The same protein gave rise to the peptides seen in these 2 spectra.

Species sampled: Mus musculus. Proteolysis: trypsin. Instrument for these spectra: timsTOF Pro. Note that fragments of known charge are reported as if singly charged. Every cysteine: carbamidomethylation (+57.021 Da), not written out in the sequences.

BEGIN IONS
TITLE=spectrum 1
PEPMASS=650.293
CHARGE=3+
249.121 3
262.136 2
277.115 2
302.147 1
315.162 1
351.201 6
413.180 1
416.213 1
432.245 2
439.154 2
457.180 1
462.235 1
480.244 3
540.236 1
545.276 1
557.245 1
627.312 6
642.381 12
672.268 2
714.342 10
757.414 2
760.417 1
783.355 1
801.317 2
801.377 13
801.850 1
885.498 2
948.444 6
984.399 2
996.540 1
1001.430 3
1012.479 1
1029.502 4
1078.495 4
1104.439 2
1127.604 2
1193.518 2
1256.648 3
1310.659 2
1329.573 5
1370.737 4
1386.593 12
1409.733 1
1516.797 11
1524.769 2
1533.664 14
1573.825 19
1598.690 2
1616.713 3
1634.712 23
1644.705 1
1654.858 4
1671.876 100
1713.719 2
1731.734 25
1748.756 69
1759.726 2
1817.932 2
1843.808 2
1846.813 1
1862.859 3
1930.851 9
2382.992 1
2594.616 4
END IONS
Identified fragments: [(351.201, "y3 +FGK"), (480.244, "y4 +E"), (627.312, "y5 +F"), (714.342, "y6 +S"), (801.377, "y7 +S"), (948.444, "y8 +F"), (1329.573, "y11 +HDE"), (1386.593, "y12 +G"), (1533.664, "y13 +F"), (1634.712, "y14 +T"), (1748.756, "y15 +N"), (315.162, "b3 +SLN"), (416.213, "b4 +T"), (1001.430, "b9"), (462.235, "y4-H2O"), (1731.734, "y15-NH3"), (545.276, "b5-H2O"), (984.399, "b9-NH3"), (249.121, "int(TF)"), (439.154, "int(GHDE)"), (457.180, "int(FGHD)")]
Sequences that fit:
1) SLNTFGHDEFSSFEFGK (confidence 99%)

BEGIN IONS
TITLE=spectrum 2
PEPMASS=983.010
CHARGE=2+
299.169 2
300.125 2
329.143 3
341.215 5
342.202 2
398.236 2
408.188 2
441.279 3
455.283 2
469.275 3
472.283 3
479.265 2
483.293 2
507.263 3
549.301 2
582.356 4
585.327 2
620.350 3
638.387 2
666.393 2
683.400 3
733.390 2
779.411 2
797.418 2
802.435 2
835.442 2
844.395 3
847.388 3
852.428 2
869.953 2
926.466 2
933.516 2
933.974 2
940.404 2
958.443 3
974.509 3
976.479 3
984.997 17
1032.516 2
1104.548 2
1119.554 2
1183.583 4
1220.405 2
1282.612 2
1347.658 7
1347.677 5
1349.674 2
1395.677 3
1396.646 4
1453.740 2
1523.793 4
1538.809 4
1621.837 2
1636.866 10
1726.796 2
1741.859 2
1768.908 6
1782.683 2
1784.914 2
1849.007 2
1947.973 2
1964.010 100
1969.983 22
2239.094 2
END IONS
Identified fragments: [(329.143, "y2 +FY"), (1032.516, "y8"), (1119.554, "y9 +S"), (1282.612, "y10 +Y"), (341.215, "b3 +VQI"), (398.236, "b4 +G"), (469.275, "b5 +A"), (582.356, "b6 +L"), (683.400, "b7 +T"), (933.516, "b9 +YS"), (1523.793, "b14"), (1636.866, "b15 +L"), (666.393, "b7-NH3"), (441.279, "a5"), (974.509, "parent-NH3++")]
Sequences that fit:
1) VQIGALTYSNHPEILFY (confidence 99%)

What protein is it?
Collagen alpha-5(VI) chain (Col6a5, A6H584).